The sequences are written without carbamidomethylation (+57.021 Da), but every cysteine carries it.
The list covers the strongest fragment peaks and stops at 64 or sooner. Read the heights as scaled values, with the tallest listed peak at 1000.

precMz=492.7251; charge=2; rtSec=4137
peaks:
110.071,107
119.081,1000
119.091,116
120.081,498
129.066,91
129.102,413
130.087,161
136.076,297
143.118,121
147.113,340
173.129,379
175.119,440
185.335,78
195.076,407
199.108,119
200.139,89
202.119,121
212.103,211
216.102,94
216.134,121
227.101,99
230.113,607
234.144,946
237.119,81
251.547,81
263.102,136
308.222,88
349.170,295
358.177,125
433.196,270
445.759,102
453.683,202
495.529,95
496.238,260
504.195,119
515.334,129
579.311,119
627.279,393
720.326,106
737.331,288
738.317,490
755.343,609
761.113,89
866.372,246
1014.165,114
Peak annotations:
- 147.11: y1 +K
- 234.14: y2 +S
- 349.17: y3 +D
- 496.24: y4 +F
- 627.28: y5 +M
- 755.34: y6 +Q
- 230.11: b2 +TQ
- 129.10: y1-H2O
- 130.09: y1-NH3
- 216.13: y2-H2O
- 737.33: y6-H2O
- 738.32: y6-NH3
- 866.37: y7-NH3
- 433.20: y7-H2O²⁺
- 212.10: b2-H2O
- 202.12: a2
- 263.10: internal-FD
- 120.08: imm. F
Putative IDs:
1. TQQMFDSK: very high
Modified residues: none
Elemental formula: C41H65N11O15S
Precursor error: -2.6 ppm
Matched intensity: 57%
Backbone bonds with an ion: 6 of 7
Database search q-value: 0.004
Cleavage: one end was not made by the enzyme
Order not fixed by the main ion series: T1-Q2

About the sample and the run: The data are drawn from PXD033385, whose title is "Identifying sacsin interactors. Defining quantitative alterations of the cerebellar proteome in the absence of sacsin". Organisms in this study: Homo sapiens and Mus musculus. Sample details: strain: C57BL/6; material: cerebellum; genotype: wild type; extract: whole tissue lysate (8 M urea); method: Orbitrap Exploris 480. Peptides were produced with trypsin as the protease. Fragmentation mode: HCD.